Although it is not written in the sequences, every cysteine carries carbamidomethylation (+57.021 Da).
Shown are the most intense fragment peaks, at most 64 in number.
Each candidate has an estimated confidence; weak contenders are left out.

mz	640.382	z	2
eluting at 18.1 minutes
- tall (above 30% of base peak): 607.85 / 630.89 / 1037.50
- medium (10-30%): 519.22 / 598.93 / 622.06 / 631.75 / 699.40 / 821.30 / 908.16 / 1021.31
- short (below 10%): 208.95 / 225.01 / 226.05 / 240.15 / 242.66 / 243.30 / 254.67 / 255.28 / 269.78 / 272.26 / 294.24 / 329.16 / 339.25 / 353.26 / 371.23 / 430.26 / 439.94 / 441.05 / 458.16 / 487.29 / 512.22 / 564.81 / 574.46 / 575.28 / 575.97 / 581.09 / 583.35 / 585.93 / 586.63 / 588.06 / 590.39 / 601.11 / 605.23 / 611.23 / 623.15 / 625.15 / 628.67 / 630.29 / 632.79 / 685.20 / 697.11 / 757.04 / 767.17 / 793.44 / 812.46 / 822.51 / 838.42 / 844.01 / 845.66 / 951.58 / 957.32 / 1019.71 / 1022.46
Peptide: NKPQIIVGTPGR
Conf.: high
Next best: -
PTMs: none; Calculated mass: 1278.7408 Da; Intensity explained: 41%; Backbone bonds with an ion: 7 of 11; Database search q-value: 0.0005; From protein: DEAD-box ATP-dependent RNA helicase CshA (cshA, A0A2T5IF61); Location: 118-129; Taxon: Trichococcus patagoniensis
Identified fragments: 226.05 (b2-NH3) | 329.16 (y3) | 430.26 (y4) | 487.29 (y5) | 519.22 (y10(2+)) | 583.35 (y11(2+)) | 630.89 (parent-H2O(2+)) | 699.40 (y7) | 793.44 (b7) | 812.46 (y8) | 951.58 (b9) | 1037.50 (y10)

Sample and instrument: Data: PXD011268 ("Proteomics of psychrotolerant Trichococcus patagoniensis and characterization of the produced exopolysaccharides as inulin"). The analysed material came from Trichococcus patagoniensis. Conditions of this sample: strain: DSM 18806T; material: cells; treatment: growth at 30 °C; extract: French press lysate, in-gel tryptic digest; fraction: gel slice b. Digest: trypsin. Spectra were recorded on LTQ Orbitrap using CID fragmentation. Low-resolution MS/MS; allow 0.5 m/z on fragment masses.